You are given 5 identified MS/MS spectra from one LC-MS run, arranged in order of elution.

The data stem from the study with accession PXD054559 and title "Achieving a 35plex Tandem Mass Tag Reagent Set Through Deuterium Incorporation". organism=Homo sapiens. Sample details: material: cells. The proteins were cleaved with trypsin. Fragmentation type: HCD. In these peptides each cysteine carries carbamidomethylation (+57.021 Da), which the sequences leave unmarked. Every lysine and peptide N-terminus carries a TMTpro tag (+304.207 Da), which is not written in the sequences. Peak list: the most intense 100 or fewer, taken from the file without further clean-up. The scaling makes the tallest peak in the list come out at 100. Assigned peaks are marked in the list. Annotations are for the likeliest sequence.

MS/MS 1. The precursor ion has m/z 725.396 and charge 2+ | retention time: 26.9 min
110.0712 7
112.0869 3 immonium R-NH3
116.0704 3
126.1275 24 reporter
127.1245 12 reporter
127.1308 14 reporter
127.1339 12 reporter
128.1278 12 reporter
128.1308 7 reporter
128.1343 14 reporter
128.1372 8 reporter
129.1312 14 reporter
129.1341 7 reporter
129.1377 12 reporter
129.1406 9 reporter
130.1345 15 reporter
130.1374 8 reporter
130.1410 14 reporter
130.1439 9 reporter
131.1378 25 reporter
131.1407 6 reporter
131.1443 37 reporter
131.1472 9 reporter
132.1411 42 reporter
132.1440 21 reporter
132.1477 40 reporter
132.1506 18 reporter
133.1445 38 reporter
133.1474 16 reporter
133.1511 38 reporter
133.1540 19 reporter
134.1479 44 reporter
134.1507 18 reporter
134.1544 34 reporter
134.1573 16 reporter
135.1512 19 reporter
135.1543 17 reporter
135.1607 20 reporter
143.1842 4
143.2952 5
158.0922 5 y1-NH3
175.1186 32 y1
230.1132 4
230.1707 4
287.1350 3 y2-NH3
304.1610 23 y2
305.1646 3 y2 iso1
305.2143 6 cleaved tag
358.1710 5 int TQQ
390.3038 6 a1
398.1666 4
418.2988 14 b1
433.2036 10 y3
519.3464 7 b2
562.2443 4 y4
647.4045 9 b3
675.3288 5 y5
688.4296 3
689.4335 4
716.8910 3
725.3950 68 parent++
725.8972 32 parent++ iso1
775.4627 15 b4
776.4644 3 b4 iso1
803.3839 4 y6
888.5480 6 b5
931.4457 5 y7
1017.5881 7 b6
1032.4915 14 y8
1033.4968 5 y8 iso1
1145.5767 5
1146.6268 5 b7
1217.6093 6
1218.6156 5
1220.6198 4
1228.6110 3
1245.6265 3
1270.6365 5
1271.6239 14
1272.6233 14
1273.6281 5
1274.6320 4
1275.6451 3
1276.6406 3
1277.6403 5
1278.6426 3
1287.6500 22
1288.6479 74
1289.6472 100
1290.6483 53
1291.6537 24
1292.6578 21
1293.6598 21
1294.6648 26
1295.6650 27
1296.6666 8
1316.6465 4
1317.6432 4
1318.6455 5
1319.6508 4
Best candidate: LTQQLEEER (near certain, 99%)
From protein: Shootin-1 (SHTN1, A0MZ66)
Position in protein: 272-280

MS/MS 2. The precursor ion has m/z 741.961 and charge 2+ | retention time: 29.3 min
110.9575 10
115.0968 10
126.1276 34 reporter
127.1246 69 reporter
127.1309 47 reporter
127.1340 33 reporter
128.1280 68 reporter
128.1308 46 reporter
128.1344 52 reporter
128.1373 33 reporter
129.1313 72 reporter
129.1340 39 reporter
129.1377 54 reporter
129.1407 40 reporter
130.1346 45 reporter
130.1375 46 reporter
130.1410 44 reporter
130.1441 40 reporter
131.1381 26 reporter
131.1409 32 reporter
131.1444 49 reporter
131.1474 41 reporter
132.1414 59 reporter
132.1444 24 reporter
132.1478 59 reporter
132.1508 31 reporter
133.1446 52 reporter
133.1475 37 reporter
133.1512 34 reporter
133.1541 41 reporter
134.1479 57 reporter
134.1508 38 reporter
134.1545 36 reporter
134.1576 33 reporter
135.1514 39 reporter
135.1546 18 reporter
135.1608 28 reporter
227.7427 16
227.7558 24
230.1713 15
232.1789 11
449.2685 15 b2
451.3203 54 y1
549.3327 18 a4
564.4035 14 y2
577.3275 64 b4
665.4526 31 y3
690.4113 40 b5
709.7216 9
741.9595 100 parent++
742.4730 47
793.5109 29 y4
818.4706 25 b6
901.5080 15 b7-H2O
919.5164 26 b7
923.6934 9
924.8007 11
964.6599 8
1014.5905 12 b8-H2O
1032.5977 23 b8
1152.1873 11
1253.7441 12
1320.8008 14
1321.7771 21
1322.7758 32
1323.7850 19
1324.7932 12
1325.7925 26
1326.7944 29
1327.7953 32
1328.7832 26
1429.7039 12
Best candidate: GSGAIQTIK (near certain, 98%)
From protein: Cyclin-dependent kinase inhibitor 3 (CDKN3, Q16667)
Position in protein: 176-184

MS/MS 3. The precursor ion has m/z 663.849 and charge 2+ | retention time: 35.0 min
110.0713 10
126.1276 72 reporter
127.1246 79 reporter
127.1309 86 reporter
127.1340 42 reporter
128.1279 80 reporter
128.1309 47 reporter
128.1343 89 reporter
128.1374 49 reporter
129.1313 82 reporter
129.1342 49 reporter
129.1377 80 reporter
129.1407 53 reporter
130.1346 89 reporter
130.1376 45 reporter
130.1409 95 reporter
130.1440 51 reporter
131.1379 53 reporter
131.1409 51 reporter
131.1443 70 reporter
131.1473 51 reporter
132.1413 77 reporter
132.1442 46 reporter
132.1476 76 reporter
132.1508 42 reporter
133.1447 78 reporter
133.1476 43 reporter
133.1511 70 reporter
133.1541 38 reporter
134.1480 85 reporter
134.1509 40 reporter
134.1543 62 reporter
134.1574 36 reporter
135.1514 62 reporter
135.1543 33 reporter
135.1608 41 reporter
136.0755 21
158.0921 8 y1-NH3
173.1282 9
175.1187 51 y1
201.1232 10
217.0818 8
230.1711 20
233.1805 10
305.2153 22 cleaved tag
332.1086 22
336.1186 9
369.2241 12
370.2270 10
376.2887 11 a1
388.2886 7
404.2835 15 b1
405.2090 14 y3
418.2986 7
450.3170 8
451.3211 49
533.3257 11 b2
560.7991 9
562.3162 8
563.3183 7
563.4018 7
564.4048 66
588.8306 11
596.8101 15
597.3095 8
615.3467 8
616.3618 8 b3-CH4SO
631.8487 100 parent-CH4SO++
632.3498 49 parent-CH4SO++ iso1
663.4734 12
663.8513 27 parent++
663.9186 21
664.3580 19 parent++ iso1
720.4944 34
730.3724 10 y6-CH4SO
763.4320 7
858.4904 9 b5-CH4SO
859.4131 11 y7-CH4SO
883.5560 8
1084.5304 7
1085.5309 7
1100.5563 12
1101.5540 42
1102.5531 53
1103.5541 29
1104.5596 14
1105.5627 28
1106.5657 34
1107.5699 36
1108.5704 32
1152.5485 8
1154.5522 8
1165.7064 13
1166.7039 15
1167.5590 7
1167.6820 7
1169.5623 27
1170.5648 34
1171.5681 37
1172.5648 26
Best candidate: VEM(+15.99)LETER (very likely, 90%)
From protein: Nuclear mitotic apparatus protein 1 (NUMA1, Q14980)
Position in protein: 436-443

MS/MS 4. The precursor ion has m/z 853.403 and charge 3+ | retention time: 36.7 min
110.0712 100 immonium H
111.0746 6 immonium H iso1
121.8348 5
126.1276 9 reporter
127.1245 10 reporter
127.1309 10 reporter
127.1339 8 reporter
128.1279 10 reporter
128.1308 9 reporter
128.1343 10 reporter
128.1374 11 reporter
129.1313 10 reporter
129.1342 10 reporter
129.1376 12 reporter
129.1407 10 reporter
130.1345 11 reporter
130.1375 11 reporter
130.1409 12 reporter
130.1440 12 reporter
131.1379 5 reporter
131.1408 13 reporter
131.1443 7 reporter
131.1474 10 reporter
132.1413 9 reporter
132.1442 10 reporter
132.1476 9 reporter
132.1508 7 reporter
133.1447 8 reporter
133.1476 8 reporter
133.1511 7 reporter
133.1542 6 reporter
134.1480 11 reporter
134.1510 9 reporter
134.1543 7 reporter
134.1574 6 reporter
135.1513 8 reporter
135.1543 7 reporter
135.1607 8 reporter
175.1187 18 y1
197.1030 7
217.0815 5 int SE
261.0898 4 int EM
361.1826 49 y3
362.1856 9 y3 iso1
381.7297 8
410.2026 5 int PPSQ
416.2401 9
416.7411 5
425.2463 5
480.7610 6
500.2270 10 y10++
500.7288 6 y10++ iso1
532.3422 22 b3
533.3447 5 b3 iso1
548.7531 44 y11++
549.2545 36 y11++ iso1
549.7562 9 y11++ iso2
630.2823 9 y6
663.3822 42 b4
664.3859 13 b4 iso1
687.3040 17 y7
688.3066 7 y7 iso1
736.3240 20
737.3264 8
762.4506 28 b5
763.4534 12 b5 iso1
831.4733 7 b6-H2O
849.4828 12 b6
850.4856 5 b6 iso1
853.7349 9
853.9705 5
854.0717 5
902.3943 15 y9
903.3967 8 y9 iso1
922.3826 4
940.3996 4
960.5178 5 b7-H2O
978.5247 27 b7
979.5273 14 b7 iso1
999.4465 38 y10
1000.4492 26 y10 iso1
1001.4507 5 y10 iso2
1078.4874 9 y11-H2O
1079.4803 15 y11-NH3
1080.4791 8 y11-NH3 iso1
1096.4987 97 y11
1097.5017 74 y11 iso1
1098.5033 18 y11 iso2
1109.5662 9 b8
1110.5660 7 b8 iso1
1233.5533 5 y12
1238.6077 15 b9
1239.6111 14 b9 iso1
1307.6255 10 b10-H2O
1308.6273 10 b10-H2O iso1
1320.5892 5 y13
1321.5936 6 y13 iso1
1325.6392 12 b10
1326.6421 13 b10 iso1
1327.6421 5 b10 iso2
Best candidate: GGLMVSEMESHPPSQGPGDGER (near certain, 99%)
From protein: Pre-mRNA-processing factor 40 homolog A (PRPF40A, O75400)
Position in protein: 10-31

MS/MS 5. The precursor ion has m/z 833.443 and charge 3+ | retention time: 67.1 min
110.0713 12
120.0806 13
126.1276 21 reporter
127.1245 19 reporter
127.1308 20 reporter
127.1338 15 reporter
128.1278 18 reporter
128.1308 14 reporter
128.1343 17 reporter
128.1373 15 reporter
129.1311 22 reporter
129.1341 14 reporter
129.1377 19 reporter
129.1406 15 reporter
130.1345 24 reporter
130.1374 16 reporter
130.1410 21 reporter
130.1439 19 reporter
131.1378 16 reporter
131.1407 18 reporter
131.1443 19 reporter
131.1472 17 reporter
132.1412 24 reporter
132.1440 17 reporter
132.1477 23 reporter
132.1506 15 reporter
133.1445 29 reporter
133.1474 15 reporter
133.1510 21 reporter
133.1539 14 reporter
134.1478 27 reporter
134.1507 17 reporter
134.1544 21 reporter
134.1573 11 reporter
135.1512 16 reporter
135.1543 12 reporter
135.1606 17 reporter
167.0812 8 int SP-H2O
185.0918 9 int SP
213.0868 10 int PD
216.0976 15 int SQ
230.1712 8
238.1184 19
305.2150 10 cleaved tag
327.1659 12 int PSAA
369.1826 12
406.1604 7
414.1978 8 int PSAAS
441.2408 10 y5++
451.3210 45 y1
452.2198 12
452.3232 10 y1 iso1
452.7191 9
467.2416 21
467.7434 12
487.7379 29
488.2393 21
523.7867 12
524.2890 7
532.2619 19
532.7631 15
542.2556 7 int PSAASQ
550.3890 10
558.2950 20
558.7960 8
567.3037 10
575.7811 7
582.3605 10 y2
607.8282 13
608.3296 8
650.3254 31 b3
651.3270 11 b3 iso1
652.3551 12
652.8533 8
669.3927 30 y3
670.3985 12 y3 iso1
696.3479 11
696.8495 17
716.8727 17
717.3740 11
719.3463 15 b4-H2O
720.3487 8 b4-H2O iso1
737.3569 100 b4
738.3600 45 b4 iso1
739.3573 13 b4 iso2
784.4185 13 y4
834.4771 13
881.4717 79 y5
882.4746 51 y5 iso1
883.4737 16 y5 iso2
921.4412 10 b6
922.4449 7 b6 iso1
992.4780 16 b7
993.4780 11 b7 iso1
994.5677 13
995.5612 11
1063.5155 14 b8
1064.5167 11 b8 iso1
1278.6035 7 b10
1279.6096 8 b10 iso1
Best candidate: NCASPSAASQLILPDSMK (near certain, 99%)
From protein: Protein transport protein Sec24D (SEC24D, O94855)
Position in protein: 823-840